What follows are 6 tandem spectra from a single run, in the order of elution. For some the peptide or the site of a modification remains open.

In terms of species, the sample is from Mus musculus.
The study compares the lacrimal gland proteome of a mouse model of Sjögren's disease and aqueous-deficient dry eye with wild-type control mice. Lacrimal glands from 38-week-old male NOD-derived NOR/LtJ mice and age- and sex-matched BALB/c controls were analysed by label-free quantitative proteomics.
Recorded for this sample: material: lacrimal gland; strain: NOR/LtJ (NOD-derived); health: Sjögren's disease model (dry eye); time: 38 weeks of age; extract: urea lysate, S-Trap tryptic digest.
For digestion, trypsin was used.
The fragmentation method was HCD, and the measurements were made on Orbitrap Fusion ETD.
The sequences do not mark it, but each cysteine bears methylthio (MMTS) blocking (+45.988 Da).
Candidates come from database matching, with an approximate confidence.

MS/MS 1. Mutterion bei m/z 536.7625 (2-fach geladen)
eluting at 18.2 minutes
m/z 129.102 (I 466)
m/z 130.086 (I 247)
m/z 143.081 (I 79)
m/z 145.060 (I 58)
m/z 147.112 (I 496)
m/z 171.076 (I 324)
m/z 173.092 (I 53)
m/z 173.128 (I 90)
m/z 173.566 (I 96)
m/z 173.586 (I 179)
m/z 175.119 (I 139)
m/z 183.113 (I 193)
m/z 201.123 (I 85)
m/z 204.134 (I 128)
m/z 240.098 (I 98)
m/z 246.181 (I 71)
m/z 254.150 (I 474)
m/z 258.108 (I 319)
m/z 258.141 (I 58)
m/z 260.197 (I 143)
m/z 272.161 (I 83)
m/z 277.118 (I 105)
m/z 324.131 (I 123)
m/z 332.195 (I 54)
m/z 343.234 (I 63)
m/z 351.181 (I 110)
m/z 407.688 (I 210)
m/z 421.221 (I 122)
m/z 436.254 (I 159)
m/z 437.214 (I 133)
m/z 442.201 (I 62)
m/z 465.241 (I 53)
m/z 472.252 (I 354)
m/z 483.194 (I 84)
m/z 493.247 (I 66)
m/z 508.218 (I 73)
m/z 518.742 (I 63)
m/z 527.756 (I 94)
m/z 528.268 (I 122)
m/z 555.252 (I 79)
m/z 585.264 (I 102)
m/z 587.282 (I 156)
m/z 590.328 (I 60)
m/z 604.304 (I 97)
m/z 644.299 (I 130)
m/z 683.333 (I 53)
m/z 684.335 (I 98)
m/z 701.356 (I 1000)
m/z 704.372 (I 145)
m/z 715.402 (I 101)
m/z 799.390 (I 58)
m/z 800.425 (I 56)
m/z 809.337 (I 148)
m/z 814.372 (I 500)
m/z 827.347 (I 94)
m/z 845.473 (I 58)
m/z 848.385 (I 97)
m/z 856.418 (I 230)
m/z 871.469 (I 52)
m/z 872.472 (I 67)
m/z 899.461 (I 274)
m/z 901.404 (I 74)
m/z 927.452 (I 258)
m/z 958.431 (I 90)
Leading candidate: SGSHNWGTVK (0.99)
Precursor mass error: +0.6 ppm
Intensity explained: 21%
Source protein: SERPINE1 mRNA-binding protein 1 (Serbp1, Q9CY58)
Order taken from the database: W6-T8
Peaks accounted for:
  147.11 y1+
  129.10 y1-H2O+
  130.09 y1-NH3+
  809.34 b8-H2O+
  704.37 y6+
  421.22 y7++
  827.35 b8+
  527.76 parent-H2O++
  483.19 b5+
  246.18 y2+
  493.25 y9++
  590.33 y5+
  145.06 b2+

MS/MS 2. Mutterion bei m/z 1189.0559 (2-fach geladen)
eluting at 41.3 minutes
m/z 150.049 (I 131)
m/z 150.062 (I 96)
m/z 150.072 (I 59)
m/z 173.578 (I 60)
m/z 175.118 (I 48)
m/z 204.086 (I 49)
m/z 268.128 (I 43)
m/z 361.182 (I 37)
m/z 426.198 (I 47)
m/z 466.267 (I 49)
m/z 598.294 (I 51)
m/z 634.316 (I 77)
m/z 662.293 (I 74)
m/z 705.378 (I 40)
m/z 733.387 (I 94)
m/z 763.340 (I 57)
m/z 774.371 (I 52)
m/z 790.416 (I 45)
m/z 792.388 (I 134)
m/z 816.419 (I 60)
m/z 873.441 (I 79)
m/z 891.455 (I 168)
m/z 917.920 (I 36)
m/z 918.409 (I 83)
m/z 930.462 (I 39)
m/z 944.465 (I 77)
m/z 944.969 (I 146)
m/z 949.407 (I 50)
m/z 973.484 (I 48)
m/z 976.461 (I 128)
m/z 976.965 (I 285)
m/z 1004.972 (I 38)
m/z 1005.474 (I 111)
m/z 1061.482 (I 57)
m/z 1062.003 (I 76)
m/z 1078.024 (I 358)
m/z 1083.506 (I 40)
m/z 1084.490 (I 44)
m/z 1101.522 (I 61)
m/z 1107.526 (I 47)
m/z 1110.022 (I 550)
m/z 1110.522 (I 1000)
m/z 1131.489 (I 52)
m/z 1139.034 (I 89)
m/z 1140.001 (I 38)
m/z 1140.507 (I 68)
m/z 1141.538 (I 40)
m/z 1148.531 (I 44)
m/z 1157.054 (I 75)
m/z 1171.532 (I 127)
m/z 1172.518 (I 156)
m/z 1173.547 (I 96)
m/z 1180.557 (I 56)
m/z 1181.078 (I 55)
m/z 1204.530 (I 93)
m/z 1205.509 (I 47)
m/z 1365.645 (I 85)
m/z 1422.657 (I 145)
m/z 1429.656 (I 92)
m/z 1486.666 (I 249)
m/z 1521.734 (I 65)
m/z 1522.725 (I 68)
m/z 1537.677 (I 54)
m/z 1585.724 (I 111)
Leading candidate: TGPP(ox)GPP(ox)GVVGPQGPTGETGPM(ox)GER (0.45); else TGPP(ox)GPP(ox)GVVGPQGPTGETGP(ox)MGER (0.20); else another sequence or form (0.35)
Positional isomers that this scan does not fully resolve.
Peaks accounted for under the best match:
  1110.52 y23++ isotope
  1110.02 y23++
  1078.02 y23-CH4SO++
  976.97 y20++ isotope
  1486.67 y15+
  891.46 b10+
  944.97 y20-CH4SO++ isotope
  1422.66 y15-CH4SO+
  792.39 b9+
  976.46 y20++
  1585.72 y16+
  1204.53 y12+
  1365.65 y14-CH4SO+
  873.44 b10-H2O+
  944.47 y20-CH4SO++
  1157.05 parent-CH4SO++
  662.29 y6+
  1522.73 y16-CH4SO+ isotope
  1521.73 y16-CH4SO+
  763.34 y7+
  774.37 b9-H2O+
  598.29 y6-CH4SO+
  949.41 y9+
  466.27 int PP(ox)GVV
  175.12 y1+
  426.20 b5+
  268.13 int GPP(ox)
  1083.51 y11-CH4SO+
  930.46 b11-H2O+
  1004.97 y21++
  361.18 y3+

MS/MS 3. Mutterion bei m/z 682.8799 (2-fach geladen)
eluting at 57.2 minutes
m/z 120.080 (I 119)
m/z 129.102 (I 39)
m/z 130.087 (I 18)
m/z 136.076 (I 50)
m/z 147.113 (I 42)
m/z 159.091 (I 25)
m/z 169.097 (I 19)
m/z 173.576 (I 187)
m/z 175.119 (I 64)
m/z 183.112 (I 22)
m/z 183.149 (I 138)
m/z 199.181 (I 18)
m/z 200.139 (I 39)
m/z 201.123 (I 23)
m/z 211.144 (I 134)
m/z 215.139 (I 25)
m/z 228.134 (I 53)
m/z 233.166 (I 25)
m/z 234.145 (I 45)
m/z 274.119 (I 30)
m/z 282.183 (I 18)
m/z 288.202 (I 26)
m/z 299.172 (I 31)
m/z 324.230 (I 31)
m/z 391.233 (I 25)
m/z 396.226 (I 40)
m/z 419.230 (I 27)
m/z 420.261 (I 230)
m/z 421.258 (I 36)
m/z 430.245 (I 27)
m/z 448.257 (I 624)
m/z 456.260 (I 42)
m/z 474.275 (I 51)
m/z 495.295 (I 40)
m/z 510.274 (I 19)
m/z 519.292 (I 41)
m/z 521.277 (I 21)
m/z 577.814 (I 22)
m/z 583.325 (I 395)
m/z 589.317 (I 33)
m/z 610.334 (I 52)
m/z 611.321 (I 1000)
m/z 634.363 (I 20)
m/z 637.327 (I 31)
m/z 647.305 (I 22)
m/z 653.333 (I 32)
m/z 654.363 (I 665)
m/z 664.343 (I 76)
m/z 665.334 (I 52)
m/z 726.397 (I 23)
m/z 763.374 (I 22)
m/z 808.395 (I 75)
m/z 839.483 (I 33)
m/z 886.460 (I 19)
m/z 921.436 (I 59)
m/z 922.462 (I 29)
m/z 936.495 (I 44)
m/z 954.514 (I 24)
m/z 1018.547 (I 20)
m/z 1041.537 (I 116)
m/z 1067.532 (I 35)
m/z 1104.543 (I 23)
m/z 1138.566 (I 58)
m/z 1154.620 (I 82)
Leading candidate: PLLSDLNHQISK (0.90)
Precursor mass error: -0.5 ppm
Intensity explained: 16%
Source protein: Peroxiredoxin-4 (Prdx4, O08807)
Order taken from the database: N7-Q9
Peaks accounted for:
  183.15 a2+
  211.14 b2+
  1041.54 y9+
  1154.62 y10+
  234.15 y2+
  936.50 y8-H2O+
  147.11 y1+
  129.10 y1-H2O+
  839.48 y7+
  324.23 b3+
  954.51 y8+
  726.40 y6+
  577.81 y10++
  521.28 y9++
  1018.55 b9+
  634.36 y11++
  130.09 y1-NH3+

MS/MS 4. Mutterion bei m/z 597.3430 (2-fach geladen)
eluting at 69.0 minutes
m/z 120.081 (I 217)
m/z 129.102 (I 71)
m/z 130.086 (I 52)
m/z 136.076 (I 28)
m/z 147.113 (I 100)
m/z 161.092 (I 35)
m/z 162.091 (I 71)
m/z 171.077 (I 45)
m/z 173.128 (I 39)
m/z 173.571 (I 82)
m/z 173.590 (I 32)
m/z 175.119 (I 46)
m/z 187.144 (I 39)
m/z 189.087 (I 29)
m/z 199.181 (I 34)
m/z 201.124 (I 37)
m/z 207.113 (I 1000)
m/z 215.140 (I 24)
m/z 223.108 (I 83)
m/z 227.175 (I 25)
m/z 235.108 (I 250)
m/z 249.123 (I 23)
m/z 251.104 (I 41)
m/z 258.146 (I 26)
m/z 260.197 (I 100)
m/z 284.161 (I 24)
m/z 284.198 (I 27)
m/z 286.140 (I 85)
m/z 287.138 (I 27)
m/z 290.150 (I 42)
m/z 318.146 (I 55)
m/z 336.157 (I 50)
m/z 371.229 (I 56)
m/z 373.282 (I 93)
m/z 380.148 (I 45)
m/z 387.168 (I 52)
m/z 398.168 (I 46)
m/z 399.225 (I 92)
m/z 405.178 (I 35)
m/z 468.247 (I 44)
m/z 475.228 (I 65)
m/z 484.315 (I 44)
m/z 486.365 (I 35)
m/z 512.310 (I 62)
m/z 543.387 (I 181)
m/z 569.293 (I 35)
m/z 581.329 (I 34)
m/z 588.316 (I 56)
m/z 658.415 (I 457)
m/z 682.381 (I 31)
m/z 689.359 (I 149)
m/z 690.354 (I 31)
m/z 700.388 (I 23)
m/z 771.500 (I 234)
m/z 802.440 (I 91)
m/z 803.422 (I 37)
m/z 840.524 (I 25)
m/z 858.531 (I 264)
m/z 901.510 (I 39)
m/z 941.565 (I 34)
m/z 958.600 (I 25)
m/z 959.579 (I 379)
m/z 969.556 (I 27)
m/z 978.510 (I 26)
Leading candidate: SFTSLN(deam)GLLLK (0.99)
Precursor mass error: +0.9 ppm
Intensity explained: 72%
Source protein: BPI fold-containing family A member 2 (Bpifa2, P07743)
Order taken from the database: S1-F2
Peaks accounted for:
  207.11 a2+
  658.42 y6+
  959.58 y9+
  858.53 y8+
  235.11 b2+
  771.50 y7+
  120.08 immonium F
  543.39 y5+
  260.20 y2+
  147.11 y1+
  373.28 y3+
  399.23 int LN(deam)GL
  286.14 int LN(deam)G
  129.10 y1-H2O+
  318.15 b3-H2O+
  130.09 y1-NH3+
  336.16 b3+
  171.08 int TS-H2O
  173.13 int SL-CO
  201.12 int SL
  486.37 y4+
  405.18 b4-H2O+
  161.09 int TS-CO
  941.57 y9-H2O+
  199.18 int LL-CO
  189.09 int TS
  284.20 int GLL
  840.52 y8-H2O+
  227.18 int LL
  249.12 int FT

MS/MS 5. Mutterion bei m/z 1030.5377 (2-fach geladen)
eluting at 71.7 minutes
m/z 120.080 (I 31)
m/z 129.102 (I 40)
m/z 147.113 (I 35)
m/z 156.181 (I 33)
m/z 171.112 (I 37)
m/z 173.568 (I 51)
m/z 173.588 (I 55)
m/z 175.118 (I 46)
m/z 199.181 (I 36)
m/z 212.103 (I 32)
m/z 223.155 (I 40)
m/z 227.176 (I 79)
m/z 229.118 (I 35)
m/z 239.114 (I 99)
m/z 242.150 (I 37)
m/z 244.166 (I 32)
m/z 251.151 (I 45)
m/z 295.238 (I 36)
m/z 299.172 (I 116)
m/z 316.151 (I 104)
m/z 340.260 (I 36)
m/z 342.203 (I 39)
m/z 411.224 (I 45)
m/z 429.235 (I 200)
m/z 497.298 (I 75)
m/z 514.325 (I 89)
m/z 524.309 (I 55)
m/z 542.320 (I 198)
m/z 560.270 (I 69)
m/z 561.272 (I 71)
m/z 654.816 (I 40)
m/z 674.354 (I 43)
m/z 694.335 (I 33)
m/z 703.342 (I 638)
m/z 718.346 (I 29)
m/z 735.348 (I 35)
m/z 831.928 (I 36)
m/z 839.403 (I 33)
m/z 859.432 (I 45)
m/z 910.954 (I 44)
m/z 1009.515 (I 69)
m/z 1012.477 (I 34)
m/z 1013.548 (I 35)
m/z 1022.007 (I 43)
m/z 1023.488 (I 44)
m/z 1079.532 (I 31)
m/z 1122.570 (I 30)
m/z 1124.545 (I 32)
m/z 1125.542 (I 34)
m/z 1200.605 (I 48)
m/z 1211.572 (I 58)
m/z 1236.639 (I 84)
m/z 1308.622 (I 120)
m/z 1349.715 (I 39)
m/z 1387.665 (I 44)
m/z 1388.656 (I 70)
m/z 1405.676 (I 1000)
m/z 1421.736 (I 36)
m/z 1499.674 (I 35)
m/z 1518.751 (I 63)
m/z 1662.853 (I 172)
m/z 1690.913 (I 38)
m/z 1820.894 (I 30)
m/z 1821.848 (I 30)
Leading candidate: GLQVPSELGGLGLSNTQYAR (0.80); else another sequence or form (0.20)
Peaks accounted for:
  1662.85 y16+
  299.17 b3+
  1236.64 y12+
  1009.52 y9+
  175.12 y1+
  1349.72 y13+
  171.11 b2+
  831.93 y16++
  735.35 y6-NH3+
  694.34 b7-NH3+
  839.40 y7+
  1122.57 y10+

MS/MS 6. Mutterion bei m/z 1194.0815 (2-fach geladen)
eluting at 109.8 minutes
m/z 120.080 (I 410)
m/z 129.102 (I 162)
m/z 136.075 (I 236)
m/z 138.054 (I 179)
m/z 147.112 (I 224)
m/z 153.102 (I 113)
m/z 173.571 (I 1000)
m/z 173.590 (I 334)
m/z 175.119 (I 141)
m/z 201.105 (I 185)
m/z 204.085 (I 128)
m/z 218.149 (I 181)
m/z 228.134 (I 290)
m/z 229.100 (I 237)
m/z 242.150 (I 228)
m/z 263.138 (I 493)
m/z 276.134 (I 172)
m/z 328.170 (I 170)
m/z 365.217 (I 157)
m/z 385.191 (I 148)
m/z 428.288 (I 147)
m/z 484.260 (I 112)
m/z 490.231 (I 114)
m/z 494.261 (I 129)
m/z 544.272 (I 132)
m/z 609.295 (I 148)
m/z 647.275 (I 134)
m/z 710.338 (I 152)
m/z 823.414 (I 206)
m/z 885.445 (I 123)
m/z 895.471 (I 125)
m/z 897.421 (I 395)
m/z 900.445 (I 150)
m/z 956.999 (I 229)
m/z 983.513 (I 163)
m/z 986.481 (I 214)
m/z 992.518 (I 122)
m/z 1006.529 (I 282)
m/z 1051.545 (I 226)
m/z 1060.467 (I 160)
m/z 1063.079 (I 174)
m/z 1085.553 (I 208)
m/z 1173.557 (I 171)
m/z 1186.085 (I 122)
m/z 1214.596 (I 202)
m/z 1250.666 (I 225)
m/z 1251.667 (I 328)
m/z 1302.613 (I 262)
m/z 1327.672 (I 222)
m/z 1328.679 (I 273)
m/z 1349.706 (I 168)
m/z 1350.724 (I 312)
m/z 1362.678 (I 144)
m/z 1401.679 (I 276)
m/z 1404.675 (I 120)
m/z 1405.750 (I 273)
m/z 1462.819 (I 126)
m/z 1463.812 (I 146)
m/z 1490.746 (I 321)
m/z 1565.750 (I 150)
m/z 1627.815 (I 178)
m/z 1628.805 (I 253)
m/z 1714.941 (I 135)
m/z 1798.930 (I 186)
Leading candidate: MAISDELHYLEVYLTDEFAK (0.99)
Precursor mass error: +3.4 ppm
Intensity explained: 40%
Source protein: Vacuolar protein sorting-associated protein 35 (Vps35, Q9EQH3)
Order taken from the database: M1-E6
Peaks accounted for:
  120.08 immonium F
  897.42 b8+
  1490.75 y12+
  1401.68 b12+
  1328.68 y11+ isotope
  1302.61 b11+
  1628.81 y13+ isotope
  136.08 immonium Y
  147.11 y1+
  1327.67 y11+
  986.48 y8+
  1085.55 y9+
  823.41 y7+
  1214.60 y10+
  218.15 y2+
  1627.82 y13+
  1173.56 b10+
  129.10 y1-H2O+
  1060.47 b9+
  365.22 y3+
  710.34 y6+
  385.19 b4-H2O+
  609.30 y5+
  647.28 b6+
  494.26 y4+